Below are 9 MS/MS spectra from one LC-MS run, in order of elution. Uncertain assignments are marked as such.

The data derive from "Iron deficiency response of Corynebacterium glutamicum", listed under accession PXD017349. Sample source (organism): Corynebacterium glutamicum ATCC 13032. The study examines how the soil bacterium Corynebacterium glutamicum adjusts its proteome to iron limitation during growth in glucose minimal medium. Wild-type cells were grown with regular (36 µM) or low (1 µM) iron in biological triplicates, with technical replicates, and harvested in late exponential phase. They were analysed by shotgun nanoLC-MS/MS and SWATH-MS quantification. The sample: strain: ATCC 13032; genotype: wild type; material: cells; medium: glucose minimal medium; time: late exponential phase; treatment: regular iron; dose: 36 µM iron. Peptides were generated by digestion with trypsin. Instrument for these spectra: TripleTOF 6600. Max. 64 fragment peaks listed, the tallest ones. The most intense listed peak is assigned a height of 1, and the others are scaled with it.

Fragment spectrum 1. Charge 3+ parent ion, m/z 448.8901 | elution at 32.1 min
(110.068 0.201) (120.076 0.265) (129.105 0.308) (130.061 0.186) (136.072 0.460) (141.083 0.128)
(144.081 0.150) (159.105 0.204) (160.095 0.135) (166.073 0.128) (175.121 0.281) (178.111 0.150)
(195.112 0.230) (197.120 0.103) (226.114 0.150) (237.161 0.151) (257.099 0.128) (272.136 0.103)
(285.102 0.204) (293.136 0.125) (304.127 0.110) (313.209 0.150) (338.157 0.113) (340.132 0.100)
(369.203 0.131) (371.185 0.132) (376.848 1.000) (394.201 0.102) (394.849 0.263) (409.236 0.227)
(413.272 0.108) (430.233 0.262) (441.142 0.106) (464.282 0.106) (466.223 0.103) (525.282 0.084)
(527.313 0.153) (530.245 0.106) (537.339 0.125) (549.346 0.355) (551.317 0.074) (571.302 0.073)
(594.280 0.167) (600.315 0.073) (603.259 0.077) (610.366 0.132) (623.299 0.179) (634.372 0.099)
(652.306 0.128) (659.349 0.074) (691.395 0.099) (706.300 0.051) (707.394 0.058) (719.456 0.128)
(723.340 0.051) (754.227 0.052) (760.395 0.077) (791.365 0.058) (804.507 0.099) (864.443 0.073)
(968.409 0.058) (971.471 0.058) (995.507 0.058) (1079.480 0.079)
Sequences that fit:
#1 YSVTELQDPHR (confidence 40%)
Peaks accounted for:
175.121  y1
409.236  y3
652.306  y5
995.507  y8

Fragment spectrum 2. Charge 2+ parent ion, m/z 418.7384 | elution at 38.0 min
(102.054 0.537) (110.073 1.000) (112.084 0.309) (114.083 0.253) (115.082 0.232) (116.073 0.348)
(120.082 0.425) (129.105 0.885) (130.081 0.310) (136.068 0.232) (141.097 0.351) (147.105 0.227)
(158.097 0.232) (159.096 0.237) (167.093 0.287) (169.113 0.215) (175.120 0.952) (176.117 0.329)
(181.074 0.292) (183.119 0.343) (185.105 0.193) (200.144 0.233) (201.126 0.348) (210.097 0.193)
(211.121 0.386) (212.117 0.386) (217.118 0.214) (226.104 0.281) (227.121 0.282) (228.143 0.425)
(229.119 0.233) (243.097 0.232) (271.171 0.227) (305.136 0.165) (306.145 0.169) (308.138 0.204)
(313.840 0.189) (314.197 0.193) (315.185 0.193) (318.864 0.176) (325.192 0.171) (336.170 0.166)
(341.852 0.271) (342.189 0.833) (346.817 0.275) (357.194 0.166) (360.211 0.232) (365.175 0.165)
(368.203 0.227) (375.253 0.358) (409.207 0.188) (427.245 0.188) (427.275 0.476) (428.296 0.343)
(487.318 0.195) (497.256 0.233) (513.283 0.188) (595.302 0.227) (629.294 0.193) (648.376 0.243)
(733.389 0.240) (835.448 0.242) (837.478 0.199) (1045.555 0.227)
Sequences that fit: unknown

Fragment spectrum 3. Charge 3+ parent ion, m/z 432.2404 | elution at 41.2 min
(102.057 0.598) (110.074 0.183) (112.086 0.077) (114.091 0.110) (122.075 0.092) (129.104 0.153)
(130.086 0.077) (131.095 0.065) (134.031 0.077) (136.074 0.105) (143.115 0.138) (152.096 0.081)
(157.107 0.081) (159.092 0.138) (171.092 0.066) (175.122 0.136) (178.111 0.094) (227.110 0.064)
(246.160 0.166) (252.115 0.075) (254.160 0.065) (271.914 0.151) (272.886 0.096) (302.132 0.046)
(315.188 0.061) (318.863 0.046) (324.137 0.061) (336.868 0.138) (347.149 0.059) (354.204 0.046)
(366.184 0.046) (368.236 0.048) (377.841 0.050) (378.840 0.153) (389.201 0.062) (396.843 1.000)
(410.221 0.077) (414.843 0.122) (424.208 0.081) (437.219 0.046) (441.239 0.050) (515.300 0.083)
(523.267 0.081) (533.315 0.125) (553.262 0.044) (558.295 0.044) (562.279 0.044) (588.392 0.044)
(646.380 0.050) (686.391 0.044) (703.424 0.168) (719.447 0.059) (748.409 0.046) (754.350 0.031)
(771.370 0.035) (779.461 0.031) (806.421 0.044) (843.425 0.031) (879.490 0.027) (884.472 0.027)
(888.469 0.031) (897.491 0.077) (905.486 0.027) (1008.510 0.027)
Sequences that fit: not identified

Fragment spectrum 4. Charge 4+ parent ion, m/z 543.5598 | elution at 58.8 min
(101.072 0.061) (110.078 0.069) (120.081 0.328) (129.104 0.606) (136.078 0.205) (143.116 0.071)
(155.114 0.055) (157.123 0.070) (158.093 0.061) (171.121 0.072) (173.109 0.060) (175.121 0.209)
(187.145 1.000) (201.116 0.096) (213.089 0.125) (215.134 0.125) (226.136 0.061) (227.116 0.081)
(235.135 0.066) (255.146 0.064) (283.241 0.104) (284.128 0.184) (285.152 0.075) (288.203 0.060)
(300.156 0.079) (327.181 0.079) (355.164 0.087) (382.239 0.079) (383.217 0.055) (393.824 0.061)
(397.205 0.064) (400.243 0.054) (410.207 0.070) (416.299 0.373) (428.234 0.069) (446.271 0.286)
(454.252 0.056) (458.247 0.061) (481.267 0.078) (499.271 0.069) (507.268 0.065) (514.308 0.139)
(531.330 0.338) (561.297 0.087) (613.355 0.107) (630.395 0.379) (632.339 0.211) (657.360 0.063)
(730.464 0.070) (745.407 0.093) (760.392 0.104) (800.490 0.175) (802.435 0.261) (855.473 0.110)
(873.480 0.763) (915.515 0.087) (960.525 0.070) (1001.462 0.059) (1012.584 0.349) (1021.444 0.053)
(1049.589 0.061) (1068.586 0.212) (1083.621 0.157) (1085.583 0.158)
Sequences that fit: not identified

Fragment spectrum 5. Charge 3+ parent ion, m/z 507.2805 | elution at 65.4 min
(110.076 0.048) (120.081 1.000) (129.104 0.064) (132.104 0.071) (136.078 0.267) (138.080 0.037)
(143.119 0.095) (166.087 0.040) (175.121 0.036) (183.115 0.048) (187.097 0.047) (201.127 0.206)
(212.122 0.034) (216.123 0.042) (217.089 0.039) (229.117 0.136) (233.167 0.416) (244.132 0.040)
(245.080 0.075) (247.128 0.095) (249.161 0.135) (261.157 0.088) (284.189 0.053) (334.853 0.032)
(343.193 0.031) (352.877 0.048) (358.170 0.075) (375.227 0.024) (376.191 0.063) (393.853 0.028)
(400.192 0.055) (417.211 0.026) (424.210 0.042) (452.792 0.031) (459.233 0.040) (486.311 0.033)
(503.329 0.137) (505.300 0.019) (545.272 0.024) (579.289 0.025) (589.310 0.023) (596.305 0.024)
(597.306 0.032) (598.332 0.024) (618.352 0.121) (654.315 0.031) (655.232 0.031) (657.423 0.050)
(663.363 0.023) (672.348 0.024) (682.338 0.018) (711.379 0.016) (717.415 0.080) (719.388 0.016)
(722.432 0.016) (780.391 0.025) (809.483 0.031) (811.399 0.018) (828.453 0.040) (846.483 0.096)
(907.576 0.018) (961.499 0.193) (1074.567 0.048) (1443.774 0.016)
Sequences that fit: no reliable match

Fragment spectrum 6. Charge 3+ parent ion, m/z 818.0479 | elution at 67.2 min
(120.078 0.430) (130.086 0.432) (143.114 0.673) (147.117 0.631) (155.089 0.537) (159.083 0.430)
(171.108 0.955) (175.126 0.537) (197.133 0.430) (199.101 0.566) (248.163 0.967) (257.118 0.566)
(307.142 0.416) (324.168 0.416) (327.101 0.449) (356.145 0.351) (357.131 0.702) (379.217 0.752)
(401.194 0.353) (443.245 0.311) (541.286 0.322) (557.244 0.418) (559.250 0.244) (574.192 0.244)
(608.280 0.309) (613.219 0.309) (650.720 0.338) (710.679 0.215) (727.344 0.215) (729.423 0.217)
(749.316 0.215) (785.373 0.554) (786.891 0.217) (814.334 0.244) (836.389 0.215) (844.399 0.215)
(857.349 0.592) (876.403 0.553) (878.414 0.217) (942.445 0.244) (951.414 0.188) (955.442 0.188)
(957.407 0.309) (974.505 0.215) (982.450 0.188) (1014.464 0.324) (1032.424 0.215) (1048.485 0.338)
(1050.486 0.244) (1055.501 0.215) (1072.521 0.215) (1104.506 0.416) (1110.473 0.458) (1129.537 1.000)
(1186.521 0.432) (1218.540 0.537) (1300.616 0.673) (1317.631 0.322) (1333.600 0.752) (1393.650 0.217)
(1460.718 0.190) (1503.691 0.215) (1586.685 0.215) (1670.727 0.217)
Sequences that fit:
#1 LGESTGPVFGDRDLGDIDNDMTK (confidence 60%)
Peaks accounted for:
248.163  y2
608.280  y5
836.389  y7
951.414  y8
130.086  y1-NH3
1104.506  y10-NH3
1218.540  y11-H2O

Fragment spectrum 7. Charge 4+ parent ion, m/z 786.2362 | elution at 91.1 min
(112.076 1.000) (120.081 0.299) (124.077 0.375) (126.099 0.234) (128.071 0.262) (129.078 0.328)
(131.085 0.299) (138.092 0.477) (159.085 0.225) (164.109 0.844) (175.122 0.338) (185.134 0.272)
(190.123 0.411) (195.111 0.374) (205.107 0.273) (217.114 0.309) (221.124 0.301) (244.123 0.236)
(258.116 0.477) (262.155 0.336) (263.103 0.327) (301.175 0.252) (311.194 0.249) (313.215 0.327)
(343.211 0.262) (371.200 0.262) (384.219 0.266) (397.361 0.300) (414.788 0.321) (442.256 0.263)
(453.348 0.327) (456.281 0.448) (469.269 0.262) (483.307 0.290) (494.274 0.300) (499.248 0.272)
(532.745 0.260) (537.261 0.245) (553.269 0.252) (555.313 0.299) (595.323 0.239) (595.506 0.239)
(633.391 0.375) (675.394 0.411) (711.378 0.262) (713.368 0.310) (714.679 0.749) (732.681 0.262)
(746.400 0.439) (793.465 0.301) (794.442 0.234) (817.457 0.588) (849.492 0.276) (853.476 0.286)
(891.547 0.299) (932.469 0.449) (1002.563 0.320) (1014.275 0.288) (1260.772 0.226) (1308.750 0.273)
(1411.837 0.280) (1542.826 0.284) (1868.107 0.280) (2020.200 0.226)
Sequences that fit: not identified

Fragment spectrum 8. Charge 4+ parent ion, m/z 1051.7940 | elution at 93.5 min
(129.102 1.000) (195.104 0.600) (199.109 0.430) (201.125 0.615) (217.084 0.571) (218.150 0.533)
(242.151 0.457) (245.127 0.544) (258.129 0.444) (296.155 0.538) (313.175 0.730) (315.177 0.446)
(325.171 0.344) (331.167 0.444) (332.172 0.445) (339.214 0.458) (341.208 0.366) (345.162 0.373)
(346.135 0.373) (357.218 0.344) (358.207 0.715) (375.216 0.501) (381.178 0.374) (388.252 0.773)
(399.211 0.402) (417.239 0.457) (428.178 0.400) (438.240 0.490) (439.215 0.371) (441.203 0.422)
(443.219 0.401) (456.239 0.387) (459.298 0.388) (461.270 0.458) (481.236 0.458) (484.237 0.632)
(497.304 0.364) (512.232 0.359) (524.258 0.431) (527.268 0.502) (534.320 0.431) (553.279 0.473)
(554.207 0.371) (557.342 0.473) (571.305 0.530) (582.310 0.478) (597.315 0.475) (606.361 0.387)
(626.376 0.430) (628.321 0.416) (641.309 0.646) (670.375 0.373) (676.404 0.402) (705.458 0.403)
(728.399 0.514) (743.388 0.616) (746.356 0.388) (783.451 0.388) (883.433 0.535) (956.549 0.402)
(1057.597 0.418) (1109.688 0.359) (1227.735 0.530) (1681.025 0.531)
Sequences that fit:
#1 SEETTQDTKAAEKPFLQIVSGNPTDQEVAALTVVFAGLAK (confidence 60%)
Peaks accounted for:
218.150  y2
388.252  y4
459.298  y5
606.361  y6
217.084  b2
129.102  y1-H2O
201.125  y2-NH3

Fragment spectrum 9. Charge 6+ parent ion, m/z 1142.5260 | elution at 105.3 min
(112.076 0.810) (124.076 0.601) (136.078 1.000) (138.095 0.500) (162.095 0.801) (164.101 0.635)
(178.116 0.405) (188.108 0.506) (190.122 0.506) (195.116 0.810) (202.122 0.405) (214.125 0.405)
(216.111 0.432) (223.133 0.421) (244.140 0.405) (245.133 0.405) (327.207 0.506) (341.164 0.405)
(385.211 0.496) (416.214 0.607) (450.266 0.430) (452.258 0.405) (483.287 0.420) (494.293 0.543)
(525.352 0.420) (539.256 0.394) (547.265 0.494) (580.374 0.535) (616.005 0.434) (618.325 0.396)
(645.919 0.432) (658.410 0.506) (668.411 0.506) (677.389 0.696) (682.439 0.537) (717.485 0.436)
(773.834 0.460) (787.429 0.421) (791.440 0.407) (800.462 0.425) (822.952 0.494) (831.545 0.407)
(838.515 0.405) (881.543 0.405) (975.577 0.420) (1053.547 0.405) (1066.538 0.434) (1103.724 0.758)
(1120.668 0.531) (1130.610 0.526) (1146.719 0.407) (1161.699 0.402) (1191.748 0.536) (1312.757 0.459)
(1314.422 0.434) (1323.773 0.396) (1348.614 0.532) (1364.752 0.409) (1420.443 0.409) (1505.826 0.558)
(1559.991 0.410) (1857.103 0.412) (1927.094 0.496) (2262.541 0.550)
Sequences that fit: no confident match